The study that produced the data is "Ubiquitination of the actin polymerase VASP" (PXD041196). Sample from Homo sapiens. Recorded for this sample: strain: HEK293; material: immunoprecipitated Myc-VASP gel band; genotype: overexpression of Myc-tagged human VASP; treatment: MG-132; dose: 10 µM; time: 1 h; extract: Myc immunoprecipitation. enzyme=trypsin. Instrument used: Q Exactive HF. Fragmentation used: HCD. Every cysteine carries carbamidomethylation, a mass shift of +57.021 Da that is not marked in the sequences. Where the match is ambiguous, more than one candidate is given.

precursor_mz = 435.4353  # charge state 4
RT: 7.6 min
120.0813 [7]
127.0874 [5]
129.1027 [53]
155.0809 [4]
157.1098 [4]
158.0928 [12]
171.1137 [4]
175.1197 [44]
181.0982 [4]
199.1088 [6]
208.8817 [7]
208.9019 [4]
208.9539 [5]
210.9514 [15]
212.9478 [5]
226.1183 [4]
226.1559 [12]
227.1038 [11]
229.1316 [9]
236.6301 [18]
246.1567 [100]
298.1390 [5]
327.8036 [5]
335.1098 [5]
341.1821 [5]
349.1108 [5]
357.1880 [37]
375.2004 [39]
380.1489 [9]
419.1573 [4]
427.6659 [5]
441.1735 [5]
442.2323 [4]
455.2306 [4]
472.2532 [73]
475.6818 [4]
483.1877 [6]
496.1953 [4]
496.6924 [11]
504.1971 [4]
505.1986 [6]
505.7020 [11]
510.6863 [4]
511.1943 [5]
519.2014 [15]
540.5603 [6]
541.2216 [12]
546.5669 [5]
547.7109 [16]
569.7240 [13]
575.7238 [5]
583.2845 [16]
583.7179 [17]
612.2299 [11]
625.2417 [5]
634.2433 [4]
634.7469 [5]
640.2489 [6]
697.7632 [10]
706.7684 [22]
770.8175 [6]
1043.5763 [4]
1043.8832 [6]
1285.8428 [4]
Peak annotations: none
Top hit: unassigned
Measured neutral mass: 1737.712 Da